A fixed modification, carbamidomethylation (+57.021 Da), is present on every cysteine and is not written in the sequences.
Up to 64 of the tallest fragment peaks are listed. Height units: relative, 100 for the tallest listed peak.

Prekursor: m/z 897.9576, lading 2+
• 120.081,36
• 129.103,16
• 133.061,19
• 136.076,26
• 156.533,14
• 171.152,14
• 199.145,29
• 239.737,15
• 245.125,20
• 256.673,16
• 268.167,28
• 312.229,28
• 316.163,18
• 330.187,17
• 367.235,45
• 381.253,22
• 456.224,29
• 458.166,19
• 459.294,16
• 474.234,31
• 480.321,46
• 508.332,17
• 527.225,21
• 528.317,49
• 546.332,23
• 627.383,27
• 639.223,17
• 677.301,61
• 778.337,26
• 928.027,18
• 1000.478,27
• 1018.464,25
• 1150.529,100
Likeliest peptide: VVLFSVPGAFTPTCSVN
Confidence: 99%
Alternatives: nothing close
Modifications: only the fixed ones | Precursor mass error: -0.9 ppm | Bonds covered: 8 of 16 | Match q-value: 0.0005 | Specificity: one end was not made by the enzyme | Order not shown by the fragments: P7-F10, P12-V16
Assignments: 120.081 is imm(F), 133.061 is y1, 171.152 is a2, 199.145 is b2, 312.229 is b3, 459.294 is b4, 474.234 is internal PGAFT, 528.317 is b5-H2O, 546.332 is b5, 627.383 is b6-H2O, 677.301 is y6, 778.337 is y7, 1150.529 is y11

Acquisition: The study's record names Lathyrus oleraceus and Aspergillus oryzae RIB40. Recorded for this sample: material: aqueous extract of colonized pea; time: 7 days; medium: whole yellow pea (solid-state fermentation). Proteins were proteolysed with trypsin. Instrument for these spectra: Orbitrap Exploris 480.